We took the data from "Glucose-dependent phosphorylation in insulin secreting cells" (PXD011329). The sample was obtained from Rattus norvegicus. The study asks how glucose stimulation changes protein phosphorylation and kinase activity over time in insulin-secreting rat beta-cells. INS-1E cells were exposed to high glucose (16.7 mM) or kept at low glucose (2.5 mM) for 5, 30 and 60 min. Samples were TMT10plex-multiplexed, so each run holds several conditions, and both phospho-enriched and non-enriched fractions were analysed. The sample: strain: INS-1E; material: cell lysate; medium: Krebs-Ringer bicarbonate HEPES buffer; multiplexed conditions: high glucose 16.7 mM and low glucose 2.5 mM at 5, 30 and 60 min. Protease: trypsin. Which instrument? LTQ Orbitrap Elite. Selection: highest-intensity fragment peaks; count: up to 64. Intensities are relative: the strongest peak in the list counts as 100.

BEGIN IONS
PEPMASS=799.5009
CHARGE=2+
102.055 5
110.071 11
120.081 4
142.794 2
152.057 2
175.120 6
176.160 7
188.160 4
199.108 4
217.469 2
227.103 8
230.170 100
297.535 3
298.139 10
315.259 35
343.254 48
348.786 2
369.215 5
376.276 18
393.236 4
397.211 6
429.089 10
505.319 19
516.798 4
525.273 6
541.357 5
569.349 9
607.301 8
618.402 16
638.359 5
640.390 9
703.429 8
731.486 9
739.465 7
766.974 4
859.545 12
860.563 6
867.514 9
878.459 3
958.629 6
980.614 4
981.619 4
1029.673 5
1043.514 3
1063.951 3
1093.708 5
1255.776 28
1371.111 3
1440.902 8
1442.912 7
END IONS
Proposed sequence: (tmt)-LPEAVQLIEK(tmt)
P(correct): 99%
PTMs: a TMT 6/10/11-plex tag on the N-terminus and a TMT 6/10/11-plex tag on K10; Precursor error: +1.0 ppm; Explained intensity: 62%; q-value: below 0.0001; Stretches of unproven order: P2-E3
Explained peaks:
y1: 376.276
y2: 505.319
y3: 618.402
y4: 731.486
y5: 859.545
b1: 343.254
b3: 569.349
b4: 640.390
b6: 867.514
a1: 315.259
a3: 541.357
internal PE-CO: 199.108
internal PE: 227.103
internal PEA: 298.139
internal PEAV: 397.211
immonium E: 102.055
tag ion: 230.170